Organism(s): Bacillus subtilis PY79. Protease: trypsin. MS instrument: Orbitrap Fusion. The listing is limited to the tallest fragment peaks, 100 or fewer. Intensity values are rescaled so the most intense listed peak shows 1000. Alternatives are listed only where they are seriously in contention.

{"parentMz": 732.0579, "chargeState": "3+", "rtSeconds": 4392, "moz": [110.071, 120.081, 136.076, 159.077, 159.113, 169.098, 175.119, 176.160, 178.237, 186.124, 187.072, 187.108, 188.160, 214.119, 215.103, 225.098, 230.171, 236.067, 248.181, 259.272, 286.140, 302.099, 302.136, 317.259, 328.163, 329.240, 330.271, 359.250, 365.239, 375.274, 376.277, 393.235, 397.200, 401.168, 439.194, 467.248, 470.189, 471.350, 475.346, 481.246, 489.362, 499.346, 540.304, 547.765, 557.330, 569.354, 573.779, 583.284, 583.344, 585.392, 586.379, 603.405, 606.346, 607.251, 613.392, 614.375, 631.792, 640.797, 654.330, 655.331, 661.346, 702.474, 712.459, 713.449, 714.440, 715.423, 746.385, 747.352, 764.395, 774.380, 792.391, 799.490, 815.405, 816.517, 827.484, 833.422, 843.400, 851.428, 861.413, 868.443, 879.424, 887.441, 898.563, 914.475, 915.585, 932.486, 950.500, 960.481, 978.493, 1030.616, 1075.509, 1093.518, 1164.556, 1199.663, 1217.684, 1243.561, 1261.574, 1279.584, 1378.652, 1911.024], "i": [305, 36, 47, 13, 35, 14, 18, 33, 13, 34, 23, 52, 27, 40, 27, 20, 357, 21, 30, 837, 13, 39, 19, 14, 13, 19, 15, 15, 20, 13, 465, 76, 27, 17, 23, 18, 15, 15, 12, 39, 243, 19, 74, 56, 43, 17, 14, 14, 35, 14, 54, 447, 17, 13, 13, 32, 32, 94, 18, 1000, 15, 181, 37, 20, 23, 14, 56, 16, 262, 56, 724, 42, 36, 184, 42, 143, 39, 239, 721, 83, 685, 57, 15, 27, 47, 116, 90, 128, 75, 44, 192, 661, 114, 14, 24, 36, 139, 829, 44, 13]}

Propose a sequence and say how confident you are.
[+229.1629]-YFDHSVDADVNVNLK[+229.1629] 99%

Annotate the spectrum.
110.07 H immonium | 120.08 F immonium | 136.08 Y immonium | 159.08 int(DA-CO) | 159.11 int(SV-CO) | 169.10 int(SV-H2O) | 186.12 int(VN-CO) | 187.07 int(DA) | 187.11 int(SV) | 214.12 int(VN) | 215.10 int(VD) | 225.10 int(HS) | 230.17 whole tag | 286.14 int(VDA) | 302.10 int(DAD) | 302.14 int(SVD) | 328.16 int(NVN) | 359.25 y1-NH3 | 365.24 a1 | 376.28 y1 | 393.24 b1 | 401.17 int(VDAD) | 439.19 int(DHSV) | 471.35 y2-H2O | 489.36 y2 | 540.30 b2 | 573.78 b8-H2O^2 | 585.39 y3-H2O | 586.38 y3-NH3 | 603.41 y3 | 655.33 b3 | 702.47 y4 | 764.40 a4 | 774.38 b4-H2O | 792.39 b4 | 799.49 y5-NH3 | 816.52 y5 | 851.43 a5 | 861.41 b5-H2O | 879.42 b5 | 898.56 y6-NH3 | 915.59 y6 | 950.50 a6 | 960.48 b6-H2O | 978.49 b6 | 1030.62 y7 | 1075.51 b7-H2O | 1093.52 b7 | 1164.56 b8 | 1261.57 b9-H2O | 1279.58 b9 | 1378.65 b10

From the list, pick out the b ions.
b1, b2, b3, b4, b5, b6, b7, b8, b9 and b10.

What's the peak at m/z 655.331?
The peak at m/z 655.331 is assigned to b3, which represents the first 3 residues (YFD), charge 1+.

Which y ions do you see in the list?
y1, y2, y3, y4, y5, y6 and y7.